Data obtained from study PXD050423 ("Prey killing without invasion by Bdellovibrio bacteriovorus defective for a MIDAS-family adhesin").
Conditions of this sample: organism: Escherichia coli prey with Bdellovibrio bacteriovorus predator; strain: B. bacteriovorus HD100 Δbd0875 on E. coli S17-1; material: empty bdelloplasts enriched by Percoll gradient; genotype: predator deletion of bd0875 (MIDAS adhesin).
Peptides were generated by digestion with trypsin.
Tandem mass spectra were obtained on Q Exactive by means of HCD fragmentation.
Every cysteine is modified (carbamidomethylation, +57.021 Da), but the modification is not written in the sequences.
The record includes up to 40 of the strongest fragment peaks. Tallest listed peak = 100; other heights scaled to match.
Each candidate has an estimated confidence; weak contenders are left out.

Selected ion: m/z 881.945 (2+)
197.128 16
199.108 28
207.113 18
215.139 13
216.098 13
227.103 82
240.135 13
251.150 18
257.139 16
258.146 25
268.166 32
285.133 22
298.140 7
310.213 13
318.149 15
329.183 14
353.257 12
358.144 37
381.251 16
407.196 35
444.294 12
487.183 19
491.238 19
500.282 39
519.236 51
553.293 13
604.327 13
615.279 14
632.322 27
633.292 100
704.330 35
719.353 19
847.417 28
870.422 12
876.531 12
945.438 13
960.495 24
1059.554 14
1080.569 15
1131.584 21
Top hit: SFFHLSQLVAPEMEK
Reliability: high, 99%
Monoisotopic mass: 1761.8760 Da | Bond coverage: 8 of 14 | Specificity: one end was not made by the enzyme | Stretches of unproven order: S1-H4, P11-E12, M13-K15
Peak annotations:
197.128 16 ?
199.108 28 PE-CO internal
207.113 18 a2+
215.139 13 ?
216.098 13 SQ internal
227.103 82 PE internal
240.135 13 ?
251.150 18 HL internal
257.139 16 FH-CO internal
258.146 25 y2-H2O+
268.166 32 VAP internal
285.133 22 FH internal
298.140 7 APE internal
310.213 13 ?
318.149 15 ?
329.183 14 LSQ internal
353.257 12 ?
358.144 37 PEM internal
381.251 16 LVAP internal
407.196 35 y3+
444.294 12 ?
487.183 19 PEME internal
491.238 19 a4+
500.282 39 ?
519.236 51 b4+
553.293 13 ?
604.327 13 a5+
615.279 14 y5-H2O+
632.322 27 b5+
633.292 100 y5+
704.330 35 y6+
719.353 19 b6+
847.417 28 b7+
870.422 12 ?
876.531 12 ?
945.438 13 ?
960.495 24 b8+
1059.554 14 ?
1080.569 15 ?
1131.584 21 y10+